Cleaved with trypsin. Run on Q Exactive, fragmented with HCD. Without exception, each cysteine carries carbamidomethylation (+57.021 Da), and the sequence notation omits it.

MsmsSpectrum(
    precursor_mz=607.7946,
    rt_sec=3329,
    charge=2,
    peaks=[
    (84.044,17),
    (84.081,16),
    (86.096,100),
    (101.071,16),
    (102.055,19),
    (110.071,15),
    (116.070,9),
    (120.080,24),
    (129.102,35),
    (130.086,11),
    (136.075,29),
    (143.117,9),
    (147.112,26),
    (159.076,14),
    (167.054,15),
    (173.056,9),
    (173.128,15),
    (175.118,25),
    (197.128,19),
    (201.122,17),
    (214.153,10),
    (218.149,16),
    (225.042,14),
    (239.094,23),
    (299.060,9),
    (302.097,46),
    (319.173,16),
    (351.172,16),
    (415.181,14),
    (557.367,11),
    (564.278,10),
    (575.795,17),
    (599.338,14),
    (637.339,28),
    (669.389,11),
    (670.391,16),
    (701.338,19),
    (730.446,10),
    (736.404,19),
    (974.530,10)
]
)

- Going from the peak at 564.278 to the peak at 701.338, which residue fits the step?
  The gap comes to 137.060. The residue that fits is histidine (H), residue mass 137.059.

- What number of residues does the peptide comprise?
  The peptide has 10 residues.

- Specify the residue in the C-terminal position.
  Arginine (R).

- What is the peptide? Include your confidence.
  DGELVHM(ox)LER
Confidence in the match: 99%

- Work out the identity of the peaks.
  84.04 is E-H2O immonium, 86.10 is L/I immonium, 102.06 is E immonium, 110.07 is H immonium, 173.06 is b_2, 175.12 is y_1, 302.10 is b_3, 319.17 is y_5-CH4SO²⁺, 351.17 is y_5²⁺, 415.18 is b_4, 564.28 is y_4, 575.80 is p-CH4SO²⁺, 637.34 is y_5-CH4SO, 701.34 is y_5, 736.40 is y_6-CH4SO